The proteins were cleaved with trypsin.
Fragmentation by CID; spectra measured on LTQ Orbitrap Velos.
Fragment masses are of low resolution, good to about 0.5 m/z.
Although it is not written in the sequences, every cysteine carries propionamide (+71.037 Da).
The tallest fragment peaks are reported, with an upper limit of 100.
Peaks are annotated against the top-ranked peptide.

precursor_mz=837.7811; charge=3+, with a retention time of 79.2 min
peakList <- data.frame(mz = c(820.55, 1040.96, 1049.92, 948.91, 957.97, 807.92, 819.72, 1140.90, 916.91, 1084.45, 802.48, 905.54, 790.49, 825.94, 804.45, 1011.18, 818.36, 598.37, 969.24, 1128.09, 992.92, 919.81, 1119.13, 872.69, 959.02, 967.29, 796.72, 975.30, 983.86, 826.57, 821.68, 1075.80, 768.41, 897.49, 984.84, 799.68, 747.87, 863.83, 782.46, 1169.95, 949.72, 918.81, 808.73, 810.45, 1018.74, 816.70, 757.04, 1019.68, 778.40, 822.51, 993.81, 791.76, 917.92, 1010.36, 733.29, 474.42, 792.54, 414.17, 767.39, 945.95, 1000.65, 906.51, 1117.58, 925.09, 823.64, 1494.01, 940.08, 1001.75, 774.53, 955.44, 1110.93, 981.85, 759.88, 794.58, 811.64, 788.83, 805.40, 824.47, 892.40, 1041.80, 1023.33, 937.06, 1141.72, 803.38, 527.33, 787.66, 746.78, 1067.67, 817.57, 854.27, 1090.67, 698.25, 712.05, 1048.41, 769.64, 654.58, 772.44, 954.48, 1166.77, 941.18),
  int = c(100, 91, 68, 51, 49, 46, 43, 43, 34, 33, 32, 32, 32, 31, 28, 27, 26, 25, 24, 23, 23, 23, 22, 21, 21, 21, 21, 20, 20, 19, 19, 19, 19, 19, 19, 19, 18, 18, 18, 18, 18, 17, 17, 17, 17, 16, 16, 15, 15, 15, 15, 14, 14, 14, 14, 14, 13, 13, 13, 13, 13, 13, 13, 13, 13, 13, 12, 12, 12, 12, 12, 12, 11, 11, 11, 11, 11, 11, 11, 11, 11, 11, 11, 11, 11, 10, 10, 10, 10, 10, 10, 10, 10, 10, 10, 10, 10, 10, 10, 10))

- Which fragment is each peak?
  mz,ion
474.42,y4
733.29,y7 +GTT
790.49,y8 +G
905.54,y9 +D
1018.74,y10 +L
1117.58,y11 +V
807.92,y16(2+)
872.69,y17(2+) +E
957.97,y19(2+) +GL
1049.92,y21(2+) +LA
414.17,b5
527.33,b6 +L
598.37,b7 +A
768.41,b9 +GL
897.49,b10 +E
954.48,b11 +G
1067.67,b12 +L
1166.77,b13 +V
698.25,b15(2+) +DL
1494.01,b16 +V
918.81,b20(2+)
969.24,b21(2+) +T
1084.45,b23(2+) +TE
1140.90,b24(2+) +L
772.44,y8-H2O
906.51,y9 13C

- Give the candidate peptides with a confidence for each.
  * DAAGVLAGLEGLVDLVLDGGTTELGR (confident)

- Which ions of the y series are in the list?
  y4, y7, y8, y9, y10, y11, y16, y17, y19 and y21.

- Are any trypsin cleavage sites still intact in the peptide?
  It has none.

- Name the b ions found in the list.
  b5, b6, b7, b9, b10, b11, b12, b13, b15, b16, b20, b21, b23 and b24.

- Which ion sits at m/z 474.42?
  m/z 474.42 is y4: the last 4 residues (ELGR), charge 1+.